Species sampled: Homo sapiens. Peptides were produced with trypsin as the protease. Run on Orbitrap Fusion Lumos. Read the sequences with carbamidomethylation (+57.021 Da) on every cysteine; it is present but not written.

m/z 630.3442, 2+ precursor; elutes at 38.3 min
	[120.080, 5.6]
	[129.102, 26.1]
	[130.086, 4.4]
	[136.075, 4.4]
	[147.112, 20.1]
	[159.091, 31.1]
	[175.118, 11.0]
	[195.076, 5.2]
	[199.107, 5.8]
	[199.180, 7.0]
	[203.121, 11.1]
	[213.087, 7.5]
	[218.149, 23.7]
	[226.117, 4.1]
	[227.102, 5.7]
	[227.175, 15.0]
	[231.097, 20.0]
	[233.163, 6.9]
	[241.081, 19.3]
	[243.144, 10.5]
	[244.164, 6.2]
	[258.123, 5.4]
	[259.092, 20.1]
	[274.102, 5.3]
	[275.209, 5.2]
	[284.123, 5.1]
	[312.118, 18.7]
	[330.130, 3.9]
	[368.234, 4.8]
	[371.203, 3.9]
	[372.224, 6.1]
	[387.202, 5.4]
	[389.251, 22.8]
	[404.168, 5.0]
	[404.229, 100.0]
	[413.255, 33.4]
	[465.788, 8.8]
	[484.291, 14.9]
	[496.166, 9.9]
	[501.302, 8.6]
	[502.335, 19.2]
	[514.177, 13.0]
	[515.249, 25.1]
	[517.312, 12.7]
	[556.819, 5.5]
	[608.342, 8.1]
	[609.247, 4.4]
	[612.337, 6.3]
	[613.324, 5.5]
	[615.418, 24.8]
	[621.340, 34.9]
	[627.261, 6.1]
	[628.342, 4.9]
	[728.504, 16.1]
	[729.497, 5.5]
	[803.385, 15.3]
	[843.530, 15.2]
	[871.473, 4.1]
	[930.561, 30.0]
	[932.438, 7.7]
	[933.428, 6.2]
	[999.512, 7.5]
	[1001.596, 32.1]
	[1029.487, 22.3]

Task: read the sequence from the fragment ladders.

For precursor m/z 630.3442 and charge 2+: neutral mass 1258.674 Da.

y-ion series, C-terminus onward, starting at 19.018 (water plus a proton):
y1 147.112: +128.094 = K
y2 275.209: +128.097 = K
y3 389.251: +114.042 = N
y4 502.335: +113.084 = L/I
y5 615.418: +113.083 = L/I
y6 728.504: +113.086 = L/I
y7 843.530: +115.026 = D
y8 930.561: +87.031 = S
y9 1001.596: +71.035 = A
Subtract the last y ion from the whole peptide (MH+): 258.09 = tentatively E + E

b ladder as read from the N-terminus, with a proton (1.007) as the base:
b2 259.092: +258.085 = tentatively E + E
b3 330.130: +71.038 = A

Result: <258.085>ASDLLLNKK, incomplete where a mass is shown. L = Leu or Ile.

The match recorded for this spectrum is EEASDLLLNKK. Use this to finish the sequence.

258.085 = EE (calculated 258.085)
The peptide's calculated mass is 1258.677 Da.

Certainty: 99%
Peak identities:
129.102,y1-18
130.086,y1-17
147.112,y1
199.180,internal LL-28
227.175,internal LL
231.097,a2
241.081,b2-18
243.144,internal NK
259.092,b2
274.102,internal ASD
275.209,y2
312.118,b3-18
330.130,b3
372.224,y3-17
389.251,y3
465.788,y8(2+)
501.302,y9(2+)
502.335,y4
514.177,b5-18
556.819,y10-18(2+)
615.418,y5
621.340,p-18(2+)
627.261,b6-18
728.504,y6
843.530,y7
930.561,y8
1001.596,y9